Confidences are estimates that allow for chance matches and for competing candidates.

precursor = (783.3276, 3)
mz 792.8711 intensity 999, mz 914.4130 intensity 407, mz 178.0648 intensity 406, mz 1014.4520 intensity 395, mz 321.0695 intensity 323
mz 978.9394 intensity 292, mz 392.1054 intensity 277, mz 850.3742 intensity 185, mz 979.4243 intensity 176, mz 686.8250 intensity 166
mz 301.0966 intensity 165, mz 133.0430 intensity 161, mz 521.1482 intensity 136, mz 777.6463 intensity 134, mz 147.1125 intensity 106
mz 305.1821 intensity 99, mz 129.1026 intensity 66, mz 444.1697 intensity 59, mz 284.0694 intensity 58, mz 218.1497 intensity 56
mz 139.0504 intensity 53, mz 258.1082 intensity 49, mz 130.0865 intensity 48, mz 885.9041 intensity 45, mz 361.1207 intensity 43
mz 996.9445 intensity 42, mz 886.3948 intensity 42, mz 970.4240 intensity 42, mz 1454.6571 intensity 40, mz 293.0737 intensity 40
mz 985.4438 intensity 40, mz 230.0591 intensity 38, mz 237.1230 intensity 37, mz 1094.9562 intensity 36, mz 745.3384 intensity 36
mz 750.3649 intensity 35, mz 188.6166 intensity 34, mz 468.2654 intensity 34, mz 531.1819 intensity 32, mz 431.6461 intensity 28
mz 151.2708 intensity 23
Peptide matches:
1. C[Carbamidomethyl]C[Carbamidomethyl]AEGADPDC[Carbamidomethyl]YDTRTSALSAK [secure, 99%]
Molecular formula: C92H146N28O38S3 | Calculated mass: 2346.9515 Da | Mass error: +4.0 ppm | Bond coverage: 10 of 20 | From protein: Vitamin D-binding protein (GC, P02774) | Location: 74-94 | Taxon: Homo sapiens | Precursor neutral mass: 2346.961 Da | Residues whose order the peaks leave open: P8-D9, C10-L18
Ions assigned: 792.87 (y14++) | 914.41 (y17++) | 1014.45 (y19++) | 321.07 (b2) | 978.94 (y18++) | 392.11 (b3) | 850.37 (y15++) | 686.83 (y12++) | 133.04 (a1) | 521.15 (b4) | 777.65 (parent-NH3+++) | 147.11 (y1) | 305.18 (y3) | 129.10 (y1-H2O) | 218.15 (y2) | 258.11 (int AEG) | 130.09 (y1-NH3) | 885.90 (y16++) | 361.12 (int C[Carbamidomethyl]AE) | 970.42 (y18-NH3++) | 293.07 (a2)

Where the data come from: This one is from Homo sapiens. Note that fragmentation was by HCD.